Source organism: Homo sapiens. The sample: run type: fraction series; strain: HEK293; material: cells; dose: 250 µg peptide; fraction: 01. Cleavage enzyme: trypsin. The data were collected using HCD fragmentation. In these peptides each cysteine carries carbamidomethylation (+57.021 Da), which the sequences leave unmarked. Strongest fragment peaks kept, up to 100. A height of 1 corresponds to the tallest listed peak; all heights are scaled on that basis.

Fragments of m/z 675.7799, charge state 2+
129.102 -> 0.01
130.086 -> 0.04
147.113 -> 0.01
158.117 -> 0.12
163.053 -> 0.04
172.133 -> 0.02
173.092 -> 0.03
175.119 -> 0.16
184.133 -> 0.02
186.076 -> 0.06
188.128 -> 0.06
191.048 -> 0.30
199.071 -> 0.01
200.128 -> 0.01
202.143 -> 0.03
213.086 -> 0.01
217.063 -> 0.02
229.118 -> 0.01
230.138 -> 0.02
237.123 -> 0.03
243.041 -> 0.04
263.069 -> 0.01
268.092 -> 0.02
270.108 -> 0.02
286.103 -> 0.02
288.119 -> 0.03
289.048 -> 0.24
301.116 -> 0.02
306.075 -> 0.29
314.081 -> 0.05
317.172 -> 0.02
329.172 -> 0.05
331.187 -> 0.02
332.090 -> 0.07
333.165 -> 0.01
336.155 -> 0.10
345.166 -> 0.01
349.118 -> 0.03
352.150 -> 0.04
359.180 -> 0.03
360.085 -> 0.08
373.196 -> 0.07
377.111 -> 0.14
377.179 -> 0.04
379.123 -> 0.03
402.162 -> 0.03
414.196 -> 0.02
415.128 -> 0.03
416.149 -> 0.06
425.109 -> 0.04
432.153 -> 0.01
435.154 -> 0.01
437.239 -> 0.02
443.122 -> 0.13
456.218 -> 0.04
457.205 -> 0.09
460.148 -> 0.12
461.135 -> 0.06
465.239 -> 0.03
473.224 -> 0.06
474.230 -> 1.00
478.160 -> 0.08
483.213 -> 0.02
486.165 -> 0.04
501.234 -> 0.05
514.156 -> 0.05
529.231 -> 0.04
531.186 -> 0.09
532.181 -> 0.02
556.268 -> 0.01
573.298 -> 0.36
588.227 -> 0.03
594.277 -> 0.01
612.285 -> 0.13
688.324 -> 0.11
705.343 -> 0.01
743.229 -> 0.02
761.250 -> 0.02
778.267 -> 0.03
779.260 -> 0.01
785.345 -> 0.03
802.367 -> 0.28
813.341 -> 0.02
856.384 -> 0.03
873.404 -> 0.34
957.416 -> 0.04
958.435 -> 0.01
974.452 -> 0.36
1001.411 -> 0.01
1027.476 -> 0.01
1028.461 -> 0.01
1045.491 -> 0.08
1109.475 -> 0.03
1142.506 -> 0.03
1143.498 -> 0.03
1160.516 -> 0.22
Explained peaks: [(175.119, "y1"), (377.179, "y3"), (474.230, "y4"), (573.298, "y5"), (688.324, "y6"), (802.367, "y7"), (873.404, "y8"), (974.452, "y9"), (1045.491, "y10"), (1160.516, "y11"), (191.048, "b1"), (306.075, "b2"), (377.111, "b3"), (478.160, "b4"), (778.267, "b7"), (456.218, "y4-H2O"), (457.205, "y4-NH3"), (556.268, "y5-NH3"), (336.155, "y6-NH3++"), (785.345, "y7-NH3"), (856.384, "y8-NH3"), (1027.476, "y10-H2O"), (1028.461, "y10-NH3"), (1142.506, "y11-H2O"), (1143.498, "y11-NH3"), (460.148, "b4-H2O"), (531.186, "b5-H2O"), (813.341, "b8-CH4SO"), (163.053, "a1"), (349.118, "a3"), (173.092, "internal AT"), (270.108, "internal DAT-H2O"), (288.119, "internal DAT"), (301.116, "internal AND"), (402.162, "internal TAND")]
Best match: [Carbamyl]-M[Oxidation]DATANDVPSDR
How sure: 99%
Alternatives: none
Modified residues: carbamylation on the N-terminus and oxidation on M1
Elemental formula: C51H83N17O24S
Monoisotopic mass: 1349.5518 Da
Precursor error: -4.8 ppm
Bond coverage: 10 of 11
Protein: Protein disulfide-isomerase A4 (PDIA4, P13667)
Location: 583-594
Residues the ladder does not order: S10-D11